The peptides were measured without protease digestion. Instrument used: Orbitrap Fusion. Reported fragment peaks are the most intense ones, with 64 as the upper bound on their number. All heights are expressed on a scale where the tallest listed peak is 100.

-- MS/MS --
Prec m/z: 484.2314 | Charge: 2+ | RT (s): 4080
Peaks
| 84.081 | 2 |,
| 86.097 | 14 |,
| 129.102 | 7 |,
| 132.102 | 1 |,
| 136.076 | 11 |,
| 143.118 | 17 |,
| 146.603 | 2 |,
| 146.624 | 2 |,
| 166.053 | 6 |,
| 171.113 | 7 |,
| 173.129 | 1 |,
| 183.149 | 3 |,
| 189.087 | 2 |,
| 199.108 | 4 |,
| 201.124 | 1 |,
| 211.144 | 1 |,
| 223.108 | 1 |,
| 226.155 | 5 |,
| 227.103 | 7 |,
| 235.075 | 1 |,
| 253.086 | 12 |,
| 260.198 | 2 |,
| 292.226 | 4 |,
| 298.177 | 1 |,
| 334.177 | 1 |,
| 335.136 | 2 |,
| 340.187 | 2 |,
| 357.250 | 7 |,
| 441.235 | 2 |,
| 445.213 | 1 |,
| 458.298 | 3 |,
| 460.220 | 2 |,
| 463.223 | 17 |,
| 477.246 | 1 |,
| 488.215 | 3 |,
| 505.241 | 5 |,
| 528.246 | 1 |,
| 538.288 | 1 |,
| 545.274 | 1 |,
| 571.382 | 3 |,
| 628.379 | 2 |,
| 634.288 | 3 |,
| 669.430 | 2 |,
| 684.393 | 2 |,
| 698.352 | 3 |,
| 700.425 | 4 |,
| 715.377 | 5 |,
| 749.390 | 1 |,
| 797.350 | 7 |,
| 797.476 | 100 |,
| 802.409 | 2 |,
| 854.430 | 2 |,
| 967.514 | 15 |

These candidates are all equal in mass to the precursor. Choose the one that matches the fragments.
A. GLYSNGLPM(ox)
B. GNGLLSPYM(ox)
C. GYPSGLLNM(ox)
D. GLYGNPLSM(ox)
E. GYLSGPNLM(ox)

It's D: GLYGNPLSM(ox).

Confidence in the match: 99%
Ion assignments:
- Imm-L/I, 86.097
- Imm-Y, 136.076
- a2, 143.118
- y1, 166.053
- b2, 171.113
- y2-CH4SO, 189.087
- y2-H2O, 235.075
- y2, 253.086
- internal-PLS, 298.177
- b3, 334.177
- internal-YGN, 335.136
- y4-H2O, 445.213
- y4, 463.223
- a5, 477.246
- b5-NH3, 488.215
- b5, 505.241
- y6, 634.288
- b7-NH3, 698.352
- b7, 715.377
- y7, 797.350
- b8, 802.409